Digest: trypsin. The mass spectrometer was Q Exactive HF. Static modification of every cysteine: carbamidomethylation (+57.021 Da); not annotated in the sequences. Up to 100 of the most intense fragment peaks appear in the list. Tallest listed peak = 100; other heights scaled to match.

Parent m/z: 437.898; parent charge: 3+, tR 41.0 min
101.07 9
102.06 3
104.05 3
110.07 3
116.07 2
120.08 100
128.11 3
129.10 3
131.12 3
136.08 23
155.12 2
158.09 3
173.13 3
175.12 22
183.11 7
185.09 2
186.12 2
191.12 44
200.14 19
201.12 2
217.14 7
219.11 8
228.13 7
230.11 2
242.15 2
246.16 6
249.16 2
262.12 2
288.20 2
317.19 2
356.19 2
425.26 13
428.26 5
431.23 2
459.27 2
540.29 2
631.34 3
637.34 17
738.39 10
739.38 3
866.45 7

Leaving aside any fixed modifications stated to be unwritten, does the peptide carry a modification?
Negative.

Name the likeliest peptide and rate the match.
AFNLQTPDHLR
Conf.: 99%
Competing matches: none found

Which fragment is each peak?
ion	m/z
Imm-Q	101.07
Imm-H	110.07
Imm-F	120.08
y1-NH3	158.09
y1	175.12
a2	191.12
internal-NL-CO	200.14
b2	219.11
internal-NL	228.13
internal-QT	230.11
internal-LQ	242.15
internal-FN	262.12
y2	288.20
internal-NLQ	356.19
y3	425.26
y4	540.29
y5	637.34
y6	738.39
y7	866.45